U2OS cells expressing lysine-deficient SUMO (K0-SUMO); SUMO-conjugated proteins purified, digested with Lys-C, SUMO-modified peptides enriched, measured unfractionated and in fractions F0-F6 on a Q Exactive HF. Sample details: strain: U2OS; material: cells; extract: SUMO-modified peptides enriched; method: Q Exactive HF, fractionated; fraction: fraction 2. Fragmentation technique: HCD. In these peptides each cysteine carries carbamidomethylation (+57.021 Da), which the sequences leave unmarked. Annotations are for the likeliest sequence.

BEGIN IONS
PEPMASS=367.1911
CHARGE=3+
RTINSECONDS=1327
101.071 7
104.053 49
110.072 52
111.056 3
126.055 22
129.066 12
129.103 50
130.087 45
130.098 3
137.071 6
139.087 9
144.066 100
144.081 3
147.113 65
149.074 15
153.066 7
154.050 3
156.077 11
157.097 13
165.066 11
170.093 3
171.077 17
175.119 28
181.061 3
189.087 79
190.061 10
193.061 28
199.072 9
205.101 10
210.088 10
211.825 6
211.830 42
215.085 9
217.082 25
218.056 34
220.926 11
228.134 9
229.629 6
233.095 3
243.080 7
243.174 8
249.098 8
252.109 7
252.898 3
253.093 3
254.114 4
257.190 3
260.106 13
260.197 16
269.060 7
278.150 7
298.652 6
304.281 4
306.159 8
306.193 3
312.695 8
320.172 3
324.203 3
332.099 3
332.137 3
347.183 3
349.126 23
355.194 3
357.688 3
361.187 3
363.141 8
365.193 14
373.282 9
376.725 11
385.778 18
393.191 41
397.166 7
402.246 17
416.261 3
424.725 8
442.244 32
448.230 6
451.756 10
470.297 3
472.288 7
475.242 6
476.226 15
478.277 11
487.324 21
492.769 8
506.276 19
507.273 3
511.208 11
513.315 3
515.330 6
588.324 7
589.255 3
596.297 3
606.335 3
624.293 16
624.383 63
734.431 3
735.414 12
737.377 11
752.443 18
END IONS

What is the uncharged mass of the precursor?
With 1.00728 as the proton mass, (m/z − 1.00728) × 3 = 1098.551 Da.

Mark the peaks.
147.113 y_1 +K, 260.197 y_2 +I, 373.282 y_3 +L, 487.324 y_4 +N, 624.383 y_5 +H, 312.695 y_5^2+, 752.443 y_6 +Q, 376.725 y_6^2+, 442.244 y_7^2+ +M, 492.769 y_8^2+ +T, 217.082 b_2 +DT, 129.103 y_1-H2O, 130.087 y_1-NH3, 470.297 y_4-NH3, 735.414 y_6-NH3, 199.072 b_2-H2O, 189.087 a_2, 361.187 precursor-H2O^3+, 365.193 internal-HNL, 397.166 internal-MQH, 478.277 internal-HNLI, 511.208 internal-MQHN, 101.071 Imm-Q, 104.053 Imm-M, 110.072 Imm-H

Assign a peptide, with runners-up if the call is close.
DTMQHNLIK [99%]

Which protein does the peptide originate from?
Breast cancer type 1 susceptibility protein (BRCA1, P38398), residues 1398 to 1406.

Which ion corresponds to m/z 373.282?
The ion y_3 accounts for m/z 373.282: the last 3 residues (LIK), charge 1+.

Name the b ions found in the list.
b2.

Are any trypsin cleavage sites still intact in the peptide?
Missed cleavages: none.